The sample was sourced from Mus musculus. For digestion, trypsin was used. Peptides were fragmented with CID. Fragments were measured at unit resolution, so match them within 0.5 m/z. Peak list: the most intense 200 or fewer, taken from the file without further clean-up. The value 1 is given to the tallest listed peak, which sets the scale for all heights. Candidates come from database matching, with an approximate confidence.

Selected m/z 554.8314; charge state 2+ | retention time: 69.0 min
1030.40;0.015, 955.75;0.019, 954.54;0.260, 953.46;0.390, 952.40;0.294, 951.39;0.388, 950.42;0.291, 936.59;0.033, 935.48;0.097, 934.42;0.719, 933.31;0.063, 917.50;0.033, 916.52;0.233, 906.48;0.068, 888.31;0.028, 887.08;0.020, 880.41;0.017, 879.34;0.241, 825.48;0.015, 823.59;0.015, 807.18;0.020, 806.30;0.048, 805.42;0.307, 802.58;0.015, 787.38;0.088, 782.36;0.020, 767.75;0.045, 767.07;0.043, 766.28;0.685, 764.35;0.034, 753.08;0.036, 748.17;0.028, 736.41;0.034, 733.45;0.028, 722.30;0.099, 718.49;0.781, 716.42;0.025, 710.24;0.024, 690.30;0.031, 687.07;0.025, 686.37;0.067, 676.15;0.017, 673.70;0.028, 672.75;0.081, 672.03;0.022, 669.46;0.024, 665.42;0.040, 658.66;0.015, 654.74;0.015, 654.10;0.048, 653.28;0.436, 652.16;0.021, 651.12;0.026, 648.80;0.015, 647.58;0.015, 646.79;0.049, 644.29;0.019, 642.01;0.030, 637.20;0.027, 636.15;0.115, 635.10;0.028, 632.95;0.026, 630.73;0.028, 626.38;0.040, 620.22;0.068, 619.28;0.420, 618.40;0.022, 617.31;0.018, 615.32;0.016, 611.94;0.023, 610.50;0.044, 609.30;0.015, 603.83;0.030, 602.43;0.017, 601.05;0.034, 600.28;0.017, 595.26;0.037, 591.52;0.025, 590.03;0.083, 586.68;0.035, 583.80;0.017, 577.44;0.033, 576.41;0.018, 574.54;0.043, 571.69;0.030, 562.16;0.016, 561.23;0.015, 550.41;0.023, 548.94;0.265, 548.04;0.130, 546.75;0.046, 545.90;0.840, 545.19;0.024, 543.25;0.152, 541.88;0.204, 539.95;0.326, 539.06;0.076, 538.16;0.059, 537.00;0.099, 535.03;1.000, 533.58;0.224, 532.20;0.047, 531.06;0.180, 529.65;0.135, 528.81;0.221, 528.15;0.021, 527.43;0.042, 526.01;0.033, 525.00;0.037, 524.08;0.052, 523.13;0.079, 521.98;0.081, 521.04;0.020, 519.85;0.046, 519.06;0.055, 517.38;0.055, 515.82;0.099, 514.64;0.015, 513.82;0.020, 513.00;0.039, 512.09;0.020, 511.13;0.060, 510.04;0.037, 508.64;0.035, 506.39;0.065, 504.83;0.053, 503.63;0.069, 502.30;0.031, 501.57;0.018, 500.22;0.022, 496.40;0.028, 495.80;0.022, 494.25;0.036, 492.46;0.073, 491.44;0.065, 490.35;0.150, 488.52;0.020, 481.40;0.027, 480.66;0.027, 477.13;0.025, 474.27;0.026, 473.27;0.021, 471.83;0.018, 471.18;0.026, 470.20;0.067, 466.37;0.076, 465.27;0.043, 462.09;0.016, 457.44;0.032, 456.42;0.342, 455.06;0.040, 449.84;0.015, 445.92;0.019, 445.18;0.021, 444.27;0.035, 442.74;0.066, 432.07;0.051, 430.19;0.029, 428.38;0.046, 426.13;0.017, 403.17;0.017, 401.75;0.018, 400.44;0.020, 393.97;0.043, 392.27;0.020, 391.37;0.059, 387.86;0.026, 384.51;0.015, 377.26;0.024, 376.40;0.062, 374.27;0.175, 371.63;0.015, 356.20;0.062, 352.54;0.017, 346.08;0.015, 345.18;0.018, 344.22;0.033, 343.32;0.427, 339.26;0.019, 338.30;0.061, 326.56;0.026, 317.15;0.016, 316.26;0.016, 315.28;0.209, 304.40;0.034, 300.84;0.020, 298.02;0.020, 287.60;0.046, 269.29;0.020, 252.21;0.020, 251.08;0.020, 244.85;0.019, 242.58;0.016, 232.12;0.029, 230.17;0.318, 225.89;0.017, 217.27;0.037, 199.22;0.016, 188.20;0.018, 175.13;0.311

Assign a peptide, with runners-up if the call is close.
[+229.1629]-LIYVSER, high

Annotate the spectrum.
| m/z | ion |
|---|---|
| 175.13 | y1 |
| 490.35 | y4 |
| 653.28 | y5 |
| 766.28 | y6 |
| 343.32 | b1 |
| 456.42 | b2 |
| 619.28 | b3 |
| 718.49 | b4 |
| 805.42 | b5 |
| 934.42 | b6 |
| 787.38 | b5-H2O |
| 916.52 | b6-H2O |
| 315.28 | a1 |
| 545.90 | prec-H2O++ |
| 457.44 | b2 isotope |
| 491.44 | y4 isotope |
| 620.22 | b3 isotope |
| 654.10 | y5 isotope |
| 806.30 | b5 isotope |
| 917.50 | b6-H2O isotope |
| 935.48 | b6 isotope |

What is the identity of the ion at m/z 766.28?
Peak at m/z 766.28, assigned y6: the last 6 residues (IYVSER), charge 1+.